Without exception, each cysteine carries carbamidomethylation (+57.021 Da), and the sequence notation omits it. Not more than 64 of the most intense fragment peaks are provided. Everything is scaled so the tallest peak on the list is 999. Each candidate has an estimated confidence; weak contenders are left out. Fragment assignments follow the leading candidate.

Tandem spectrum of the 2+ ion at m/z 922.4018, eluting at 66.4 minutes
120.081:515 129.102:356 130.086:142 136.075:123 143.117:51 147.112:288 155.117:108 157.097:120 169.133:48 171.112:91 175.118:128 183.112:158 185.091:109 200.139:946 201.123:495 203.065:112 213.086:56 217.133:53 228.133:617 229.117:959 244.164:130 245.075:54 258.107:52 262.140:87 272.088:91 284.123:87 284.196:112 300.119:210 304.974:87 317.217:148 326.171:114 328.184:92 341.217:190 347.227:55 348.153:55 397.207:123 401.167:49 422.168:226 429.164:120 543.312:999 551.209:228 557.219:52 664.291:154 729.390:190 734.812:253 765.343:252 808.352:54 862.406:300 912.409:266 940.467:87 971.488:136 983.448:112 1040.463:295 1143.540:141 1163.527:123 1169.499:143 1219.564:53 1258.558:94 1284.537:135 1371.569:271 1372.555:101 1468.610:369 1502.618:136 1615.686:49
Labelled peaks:
y1: 147.112
y2: 262.140
y3: 422.168
y4: 551.209
y5: 664.291
y6: 765.343
y7: 912.409
y8: 983.448
y9: 1040.463
y10: 1169.499
y11: 1284.537
y12: 1371.569
y13: 1468.610
y13^2: 734.812
y14: 1615.686
y14^2: 808.352
b2: 229.117
y1-H2O: 129.102
y1-NH3: 130.086
a2: 201.123
int(PS-CO): 157.097
int(PS): 185.091
int(SD): 203.065
int(DE): 245.075
int(EGA): 258.107
int(PSD): 300.119
int(PSDEGA): 557.219
F immonium: 120.081
Proposed sequence: VEFPSDEGAFTLECDK
Probability: 99%
Modifications: only the fixed ones | Elemental formula: C80H118N18O30S | Theoretical neutral mass: 1842.7982 Da | Error: -5.0 ppm | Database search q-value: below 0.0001 | Taxon: Mus musculus | Precursor neutral mass: 1842.789 Da

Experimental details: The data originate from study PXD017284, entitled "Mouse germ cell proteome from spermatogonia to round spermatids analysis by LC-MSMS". The sample was obtained from Mus musculus. Sample details: material: male germ cells; fraction: fraction 1. Peptides were produced with trypsin as the protease. The mass spectrometer used was Q Exactive HF, with HCD as the fragmentation method.